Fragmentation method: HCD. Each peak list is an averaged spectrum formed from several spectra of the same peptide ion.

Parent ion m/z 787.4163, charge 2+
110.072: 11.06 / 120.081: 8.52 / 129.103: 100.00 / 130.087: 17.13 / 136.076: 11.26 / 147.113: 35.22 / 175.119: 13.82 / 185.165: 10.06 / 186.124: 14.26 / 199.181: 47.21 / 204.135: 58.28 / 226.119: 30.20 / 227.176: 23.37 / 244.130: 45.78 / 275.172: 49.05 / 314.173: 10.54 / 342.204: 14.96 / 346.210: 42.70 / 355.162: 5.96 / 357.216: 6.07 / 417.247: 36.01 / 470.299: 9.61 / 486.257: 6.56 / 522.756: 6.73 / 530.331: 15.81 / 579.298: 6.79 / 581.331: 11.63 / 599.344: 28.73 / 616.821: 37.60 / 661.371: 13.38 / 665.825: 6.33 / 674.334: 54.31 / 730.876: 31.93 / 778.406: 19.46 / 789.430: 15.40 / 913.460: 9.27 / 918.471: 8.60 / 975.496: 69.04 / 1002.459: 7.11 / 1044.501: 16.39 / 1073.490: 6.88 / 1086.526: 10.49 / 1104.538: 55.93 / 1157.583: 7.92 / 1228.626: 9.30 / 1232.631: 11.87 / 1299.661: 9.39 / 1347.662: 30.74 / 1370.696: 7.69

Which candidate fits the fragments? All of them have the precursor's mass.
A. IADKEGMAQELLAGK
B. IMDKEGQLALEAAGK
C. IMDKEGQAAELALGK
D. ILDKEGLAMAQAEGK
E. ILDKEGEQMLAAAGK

E: ILDKEGEQMLAAAGK.

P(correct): 99%
What each peak is: y1-H2O at 129.103, y10 at 975.496, y2 at 204.135, y11 at 1104.538, y13++ at 674.334, y3 at 275.172, a2 at 199.181, internal DK at 244.130, y4 at 346.210, y12++ at 616.821, y5 at 417.247, y1 at 147.113, y14++ at 730.876, y13 at 1347.662, b5 at 599.344, b2 at 227.176, p-H2O++ at 778.406, y1-NH3 at 130.087, b9 at 1044.501, y6 at 530.331, y8 at 789.430, b3 at 342.204, y2-H2O at 186.124, y7 at 661.371, y12 at 1232.631, b5-H2O at 581.331, y11-H2O at 1086.526, b4 at 470.299, b12 at 1299.661, b11 at 1228.626, b8 at 913.460, y9 at 918.471, b10 at 1157.583, b13 at 1370.696, b10++ at 579.298, b9++ at 522.756, internal LDKE at 486.257, y13-NH3++ at 665.825, internal LDK at 357.216